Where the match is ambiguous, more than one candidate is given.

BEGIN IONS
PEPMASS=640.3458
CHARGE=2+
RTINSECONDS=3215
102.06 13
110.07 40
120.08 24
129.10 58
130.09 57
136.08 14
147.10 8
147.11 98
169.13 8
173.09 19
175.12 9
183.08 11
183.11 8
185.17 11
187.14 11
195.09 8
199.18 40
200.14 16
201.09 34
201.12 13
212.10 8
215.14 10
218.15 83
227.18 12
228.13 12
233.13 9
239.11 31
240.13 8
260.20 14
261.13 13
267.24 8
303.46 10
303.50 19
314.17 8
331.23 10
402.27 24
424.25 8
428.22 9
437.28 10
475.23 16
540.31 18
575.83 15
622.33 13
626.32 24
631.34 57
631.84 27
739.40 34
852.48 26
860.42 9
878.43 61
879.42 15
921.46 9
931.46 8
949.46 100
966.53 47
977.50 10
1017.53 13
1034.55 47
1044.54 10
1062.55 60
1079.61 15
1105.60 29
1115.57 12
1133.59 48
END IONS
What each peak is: y1 147.11 | y2 218.15 | y3 331.23 | y4 402.27 | y6 626.32 | y7 739.40 | y8 852.48 | y9 966.53 | y10 1079.61 | y10 2+ 540.31 | y11 2+ 575.83 | b2 201.09 | b3 314.17 | b4 428.22 | b8 878.43 | b9 949.46 | b10 1062.55 | b11 1133.59 | y1-H2O 129.10 | y1-NH3 130.09 | y2-H2O 200.14 | y2-NH3 201.12 | b2-H2O 183.08 | b8-H2O 860.42 | b9-H2O 931.46 | b10-H2O 1044.54 | b11-H2O 1115.57 | a1 102.06 | a2 173.09 | a10 1034.55 | a11 1105.60 | precursor-H2O 2+ 631.34 | precursor-NH3 2+ 631.84 | int. LI-CO 199.18 | int. LI 227.18 | int. LN 228.13
Matches:
- EALNLISDAIAK, carrying a sodium ion in place of a proton (+21.982 Da) at an undetermined site - 0.90
Protein: Enolase (Eno, P15007)

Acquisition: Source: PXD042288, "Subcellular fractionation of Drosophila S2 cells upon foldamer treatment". The specimen is from Drosophila melanogaster. Sample details: material: cultured cells; medium: Schneider's Drosophila medium; time: 48 h. Cleaved with trypsin. Fragmentation: HCD; instrument: Q Exactive HF.